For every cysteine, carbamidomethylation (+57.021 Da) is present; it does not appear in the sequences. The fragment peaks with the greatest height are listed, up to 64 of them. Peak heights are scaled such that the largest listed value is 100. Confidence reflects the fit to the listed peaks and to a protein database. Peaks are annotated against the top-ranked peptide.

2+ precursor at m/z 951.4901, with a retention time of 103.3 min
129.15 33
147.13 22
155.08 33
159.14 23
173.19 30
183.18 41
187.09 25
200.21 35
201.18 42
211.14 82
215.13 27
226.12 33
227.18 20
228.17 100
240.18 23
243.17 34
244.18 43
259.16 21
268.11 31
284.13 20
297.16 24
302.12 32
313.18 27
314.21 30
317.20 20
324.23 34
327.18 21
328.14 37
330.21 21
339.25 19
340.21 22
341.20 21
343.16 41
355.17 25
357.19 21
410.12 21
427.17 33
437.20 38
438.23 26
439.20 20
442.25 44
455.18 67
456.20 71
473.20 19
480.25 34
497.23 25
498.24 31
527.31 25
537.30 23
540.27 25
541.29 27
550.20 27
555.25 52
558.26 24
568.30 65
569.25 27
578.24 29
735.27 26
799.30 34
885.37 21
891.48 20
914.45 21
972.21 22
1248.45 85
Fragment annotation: 129.15 = y1-H2O, 147.13 = y1, 187.09 = y2-NH3, 200.21 = a2, 211.14 = b2-NH3, 228.17 = b2, 313.18 = a3, 317.20 = y3-H2O, 324.23 = b3-NH3, 455.18 = y8(2+), 456.20 = b4, 527.31 = a5, 537.30 = b5-H2O, 555.25 = b5, 578.24 = y5, 1248.45 = y11
Top candidate: LNIDVVPIESMIDQMGK, high
Mods: none | Elemental formula: C82H140N20O27S2 | Theoretical neutral mass: 1900.9638 Da | Mass error: +1.0 ppm | Share of listed intensity explained: 35% | Cleavages seen: 7 of 16 | Neutral mass: 1900.966 Da | Residues whose order the peaks leave open: L1-N2, I3-D4, P7-E9, S10-I12, D13-G16

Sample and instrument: The sample derives from Salmonella phage SPN3US. Protein digestion was performed with trypsin. The instrument used was Orbitrap Fusion Lumos. Fragment masses are of low resolution, good to about 0.5 m/z.